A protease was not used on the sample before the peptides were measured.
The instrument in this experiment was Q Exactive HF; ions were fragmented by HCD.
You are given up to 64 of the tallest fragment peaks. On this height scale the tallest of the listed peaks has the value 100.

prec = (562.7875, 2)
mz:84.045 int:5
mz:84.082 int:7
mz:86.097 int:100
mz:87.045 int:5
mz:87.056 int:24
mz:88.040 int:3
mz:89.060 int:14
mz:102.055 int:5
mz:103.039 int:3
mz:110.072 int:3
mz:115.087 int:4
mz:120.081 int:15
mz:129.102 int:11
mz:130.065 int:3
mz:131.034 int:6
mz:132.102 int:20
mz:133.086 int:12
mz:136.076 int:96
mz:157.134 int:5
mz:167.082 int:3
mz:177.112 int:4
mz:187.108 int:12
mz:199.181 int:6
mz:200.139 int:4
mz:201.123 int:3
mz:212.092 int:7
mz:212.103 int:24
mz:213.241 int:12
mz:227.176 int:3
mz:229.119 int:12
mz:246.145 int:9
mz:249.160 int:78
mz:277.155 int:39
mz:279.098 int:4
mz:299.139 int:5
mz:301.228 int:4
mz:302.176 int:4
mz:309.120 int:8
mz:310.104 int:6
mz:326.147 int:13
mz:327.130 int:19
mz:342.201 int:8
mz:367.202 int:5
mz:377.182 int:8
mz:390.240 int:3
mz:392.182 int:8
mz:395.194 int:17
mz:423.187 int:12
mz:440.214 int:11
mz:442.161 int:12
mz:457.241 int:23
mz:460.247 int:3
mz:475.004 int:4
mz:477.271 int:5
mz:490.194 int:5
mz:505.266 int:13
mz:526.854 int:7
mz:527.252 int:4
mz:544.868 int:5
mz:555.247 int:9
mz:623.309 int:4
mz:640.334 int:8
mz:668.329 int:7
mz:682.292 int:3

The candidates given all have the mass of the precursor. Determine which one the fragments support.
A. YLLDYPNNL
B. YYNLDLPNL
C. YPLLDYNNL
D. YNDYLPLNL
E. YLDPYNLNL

A. How many b and y ions does each candidate match? 7 for A, 3 for B, 2 for C, 2 for D and 4 for E.

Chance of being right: 0.99
Assigned peaks:
86.097,immonium L/I
87.056,immonium N
88.040,immonium D
132.102,y1
136.076,immonium Y
199.181,int(LL-CO)
212.103,int(PN)
227.176,int(LL)
229.119,y2-NH3
246.145,y2
249.160,a2
277.155,b2
279.098,int(DY)
326.147,int(PNN)
342.201,int(LLD)
390.240,b3
392.182,int(LDY)
440.214,y4-NH3
457.241,y4
477.271,a4
490.194,int(DYPN)
505.266,b4
640.334,a5
668.329,b5